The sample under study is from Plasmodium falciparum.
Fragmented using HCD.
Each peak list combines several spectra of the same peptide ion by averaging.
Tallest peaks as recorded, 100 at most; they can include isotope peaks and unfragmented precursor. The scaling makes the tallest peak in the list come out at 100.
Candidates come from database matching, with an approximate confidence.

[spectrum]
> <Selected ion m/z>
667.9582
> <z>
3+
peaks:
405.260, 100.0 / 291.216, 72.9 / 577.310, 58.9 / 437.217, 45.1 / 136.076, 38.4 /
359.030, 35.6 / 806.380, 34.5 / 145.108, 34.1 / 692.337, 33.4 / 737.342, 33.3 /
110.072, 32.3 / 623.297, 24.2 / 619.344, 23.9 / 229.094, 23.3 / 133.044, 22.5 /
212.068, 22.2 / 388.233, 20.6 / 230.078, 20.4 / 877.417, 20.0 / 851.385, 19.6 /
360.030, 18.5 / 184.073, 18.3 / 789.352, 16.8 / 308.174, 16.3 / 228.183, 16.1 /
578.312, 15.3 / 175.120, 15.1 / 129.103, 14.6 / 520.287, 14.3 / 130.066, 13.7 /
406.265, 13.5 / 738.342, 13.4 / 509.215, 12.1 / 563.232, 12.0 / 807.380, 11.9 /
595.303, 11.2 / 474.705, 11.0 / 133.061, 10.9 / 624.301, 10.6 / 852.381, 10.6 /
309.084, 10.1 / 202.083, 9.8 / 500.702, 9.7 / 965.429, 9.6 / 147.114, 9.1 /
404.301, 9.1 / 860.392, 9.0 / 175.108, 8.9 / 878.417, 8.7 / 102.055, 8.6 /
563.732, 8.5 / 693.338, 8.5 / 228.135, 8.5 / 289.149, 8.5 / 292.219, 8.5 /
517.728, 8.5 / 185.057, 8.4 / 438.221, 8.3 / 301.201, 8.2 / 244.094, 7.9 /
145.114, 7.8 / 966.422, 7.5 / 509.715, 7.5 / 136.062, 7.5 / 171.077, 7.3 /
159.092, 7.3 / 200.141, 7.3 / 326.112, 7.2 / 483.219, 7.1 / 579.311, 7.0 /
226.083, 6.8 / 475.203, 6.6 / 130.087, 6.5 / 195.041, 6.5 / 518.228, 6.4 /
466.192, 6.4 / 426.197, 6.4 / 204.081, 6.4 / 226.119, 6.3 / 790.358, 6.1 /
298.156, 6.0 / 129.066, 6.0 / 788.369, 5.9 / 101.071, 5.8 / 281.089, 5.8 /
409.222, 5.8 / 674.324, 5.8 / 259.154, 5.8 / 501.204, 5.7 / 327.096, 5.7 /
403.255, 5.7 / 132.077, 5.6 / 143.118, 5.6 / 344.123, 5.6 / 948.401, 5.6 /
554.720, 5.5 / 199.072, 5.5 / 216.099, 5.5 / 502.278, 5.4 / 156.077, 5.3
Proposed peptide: (itraq4)-YEWNNNC(cam)ANDGDNK(itraq4) (very strong, 99%)
Theoretical neutral mass: 2000.8526 Da
Bonds covered: 13 of 13
Residues the ladder does not order: none
Marked peaks:
mz,ion
102.06,immonium E
133.04,immonium C(cam)
136.08,immonium Y
145.11,cleaved tag
159.09,immonium W
202.08,int(ND-CO)
229.09,int(NN)
230.08,int(ND)
291.22,y1+
292.22,y1+ isotope
308.17,b1+
388.23,y2-NH3+
405.26,y2+
406.27,y2+ isotope
409.22,a2+
437.22,b2+
438.22,b2+ isotope
502.28,y3-H2O+
520.29,y3+
577.31,y4+
578.31,y4+ isotope
579.31,y4+ 2nd isotope
595.30,a3+
623.30,b3+
624.30,b3+ isotope
674.32,y5-H2O+
692.34,y5+
693.34,y5+ isotope
737.34,b4+
738.34,b4+ isotope
788.37,y6-H2O+
789.35,y6-NH3+
790.36,y6-NH3+ isotope
806.38,y6+
807.38,y6+ isotope
851.39,b5+
852.38,b5+ isotope
860.39,y7-NH3+
877.42,y7+
878.42,y7+ isotope
948.40,b6-NH3+
965.43,b6+
966.42,b6+ isotope